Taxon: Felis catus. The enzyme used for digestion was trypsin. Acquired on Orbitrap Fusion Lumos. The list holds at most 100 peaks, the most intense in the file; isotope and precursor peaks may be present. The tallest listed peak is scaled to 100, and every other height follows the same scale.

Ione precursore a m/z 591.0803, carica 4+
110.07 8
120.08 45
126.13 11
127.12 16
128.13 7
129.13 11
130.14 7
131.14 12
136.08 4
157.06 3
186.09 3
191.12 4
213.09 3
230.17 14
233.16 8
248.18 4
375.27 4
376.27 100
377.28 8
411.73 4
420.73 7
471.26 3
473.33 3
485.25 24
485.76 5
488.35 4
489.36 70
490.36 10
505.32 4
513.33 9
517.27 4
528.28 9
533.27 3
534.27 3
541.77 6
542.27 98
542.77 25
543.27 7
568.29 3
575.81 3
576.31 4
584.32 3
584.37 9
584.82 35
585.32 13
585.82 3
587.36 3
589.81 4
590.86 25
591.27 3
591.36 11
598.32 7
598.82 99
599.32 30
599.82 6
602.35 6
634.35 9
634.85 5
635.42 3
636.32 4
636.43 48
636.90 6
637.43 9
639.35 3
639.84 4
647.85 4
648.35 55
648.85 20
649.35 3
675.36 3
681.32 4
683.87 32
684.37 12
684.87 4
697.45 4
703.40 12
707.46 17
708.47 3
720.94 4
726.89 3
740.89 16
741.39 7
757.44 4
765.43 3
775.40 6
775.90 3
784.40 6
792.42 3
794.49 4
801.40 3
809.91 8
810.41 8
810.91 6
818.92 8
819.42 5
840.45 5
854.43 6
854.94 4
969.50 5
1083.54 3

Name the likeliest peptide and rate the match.
[TMT6plex]-GAMLTHENIVANSSAFLK[TMT6plex] (high, 99%)

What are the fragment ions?
| m/z | ion |
|---|---|
| 376.27 | y(1) |
| 489.36 | y(2) |
| 636.43 | y(3) |
| 707.46 | y(4) |
| 794.49 | y(5) |
| 602.35 | b(4) |
| 703.40 | b(5) |
| 840.45 | b(6) |
| 420.73 | b(6)^2 |
| 969.50 | b(7) |
| 485.25 | b(7)^2 |
| 1083.54 | b(8) |
| 542.27 | b(8)^2 |
| 598.82 | b(9)^2 |
| 648.35 | b(10)^2 |
| 683.87 | b(11)^2 |
| 740.89 | b(12)^2 |
| 784.40 | b(13)^2 |
| 471.26 | b(3)-H2O |
| 411.73 | b(6)-H2O^2 |
| 533.27 | b(8)-H2O^2 |
| 639.35 | b(10)-H2O^2 |
| 639.84 | b(10)-NH3^2 |
| 675.36 | b(11)-NH3^2 |
| 775.40 | b(13)-H2O^2 |
| 818.92 | b(14)-H2O^2 |
| 854.43 | b(15)-H2O^2 |
| 186.09 | int. AN |
| 110.07 | Imm-H |
| 120.08 | Imm-F |
| 230.17 | cleaved tag |
| 126.13 | tag reporter |
| 127.12 | tag reporter |
| 128.13 | tag reporter |
| 129.13 | tag reporter |
| 130.14 | tag reporter |
| 131.14 | tag reporter |
| 377.28 | y(1) 13C |
| 485.76 | b(7)^2 13C |
| 490.36 | y(2) 13C |
| 542.77 | b(8)^2 13C |
| 543.27 | b(8)^2 13C2 |
| 599.32 | b(9)^2 13C |
| 599.82 | b(9)^2 13C2 |
| 637.43 | y(3) 13C |
| 648.85 | b(10)^2 13C |
| 649.35 | b(10)^2 13C2 |
| 684.37 | b(11)^2 13C |
| 684.87 | b(11)^2 13C2 |
| 708.47 | y(4) 13C |
| 741.39 | b(12)^2 13C |
| 775.90 | b(13)-H2O^2 13C |
| 819.42 | b(14)-H2O^2 13C |
| 854.94 | b(15)-H2O^2 13C |

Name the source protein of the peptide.
Long-chain-fatty-acid--CoA ligase (ACSL5, A0ABI7W132), residues 323 to 340.

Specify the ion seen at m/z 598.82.
The identity of the m/z 598.82 peak is b(9)^2: the first 9 residues (GAMLTHENI), charge 2+.

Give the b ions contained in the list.
b4, b5, b6, b7, b8, b9, b10, b11, b12 and b13.